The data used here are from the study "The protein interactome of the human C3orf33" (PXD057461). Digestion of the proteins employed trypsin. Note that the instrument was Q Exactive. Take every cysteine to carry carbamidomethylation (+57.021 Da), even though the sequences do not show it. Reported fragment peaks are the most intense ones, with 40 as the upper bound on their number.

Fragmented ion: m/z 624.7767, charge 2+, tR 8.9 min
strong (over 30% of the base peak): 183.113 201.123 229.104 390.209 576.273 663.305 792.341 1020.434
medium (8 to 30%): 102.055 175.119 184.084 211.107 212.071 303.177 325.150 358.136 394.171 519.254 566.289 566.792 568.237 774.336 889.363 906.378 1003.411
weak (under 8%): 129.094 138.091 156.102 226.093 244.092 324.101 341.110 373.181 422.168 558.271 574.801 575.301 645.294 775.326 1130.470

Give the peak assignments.
  175.12 y1
  303.18 y2
  390.21 y3
  519.25 y4
  576.27 y5
  663.31 y6
  792.34 y7
  1020.43 y9
  373.18 y3-17
  645.29 y6-18
  774.34 y7-18
  775.33 y7-17
  889.36 y8-17
  1003.41 y9-17
  211.11 b2-18
  325.15 b3-18
  568.24 b5-18
  102.06 a1
  201.12 a2
  244.09 int. NE
  358.14 int. NNE

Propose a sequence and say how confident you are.
#1 EVNNESGESQR: almost certain